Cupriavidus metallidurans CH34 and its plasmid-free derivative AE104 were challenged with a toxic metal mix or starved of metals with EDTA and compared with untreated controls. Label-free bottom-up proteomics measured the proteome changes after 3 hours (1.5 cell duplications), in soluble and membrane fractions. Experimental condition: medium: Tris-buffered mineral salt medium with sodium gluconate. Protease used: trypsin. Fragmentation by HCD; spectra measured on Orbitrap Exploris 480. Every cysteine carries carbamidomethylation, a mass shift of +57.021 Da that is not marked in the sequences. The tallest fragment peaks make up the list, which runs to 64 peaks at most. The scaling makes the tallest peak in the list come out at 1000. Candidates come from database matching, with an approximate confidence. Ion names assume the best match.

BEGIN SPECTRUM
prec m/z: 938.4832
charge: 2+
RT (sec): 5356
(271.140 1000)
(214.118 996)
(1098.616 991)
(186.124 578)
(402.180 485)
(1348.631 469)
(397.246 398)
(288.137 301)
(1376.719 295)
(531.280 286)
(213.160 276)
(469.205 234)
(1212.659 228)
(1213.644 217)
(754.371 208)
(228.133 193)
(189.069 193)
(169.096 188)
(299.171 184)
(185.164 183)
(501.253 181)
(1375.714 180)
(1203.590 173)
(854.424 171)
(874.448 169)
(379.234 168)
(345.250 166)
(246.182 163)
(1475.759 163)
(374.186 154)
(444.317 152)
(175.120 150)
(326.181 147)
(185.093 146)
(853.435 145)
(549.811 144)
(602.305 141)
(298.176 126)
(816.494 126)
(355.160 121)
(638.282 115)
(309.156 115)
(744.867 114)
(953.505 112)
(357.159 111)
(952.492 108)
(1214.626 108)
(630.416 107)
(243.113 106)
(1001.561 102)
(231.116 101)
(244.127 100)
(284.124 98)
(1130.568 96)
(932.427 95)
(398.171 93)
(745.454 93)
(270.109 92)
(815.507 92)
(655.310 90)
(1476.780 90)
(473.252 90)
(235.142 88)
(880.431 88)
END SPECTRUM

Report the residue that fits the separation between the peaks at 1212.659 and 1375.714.
The gap amounts to 163.055; the matching residue is tyrosine (Y) at residue mass 163.063.

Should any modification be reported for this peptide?
No, nothing to report.

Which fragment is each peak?
246.182 y2 +VK, 345.250 y3 +V, 444.317 y4 +V, 630.416 y6 +SV, 1001.561 y10, 1098.616 y11 +P, 549.811 y11²⁺, 1212.659 y12 +N, 1375.714 y13 +Y, 214.118 b2 +NV, 271.140 b3 +G, 402.180 b4 +M, 501.253 b5 +V, 932.427 b9, 186.124 a2, 374.186 a4, 473.252 a5, 189.069 int. GM, 231.116 int. MV, 284.124 int. PGE, 288.137 int. VGM, 355.160 int. PGEA, 469.205 int. PGEAN, 1376.719 y13+i

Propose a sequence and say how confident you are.
NVGMVYNPGEANSVVVVK (confidence 0.99)

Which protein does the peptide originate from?
ABC transporter, periplasmic substrate-binding protein (Rmet_1211, Q1LP29), residues 162 to 179.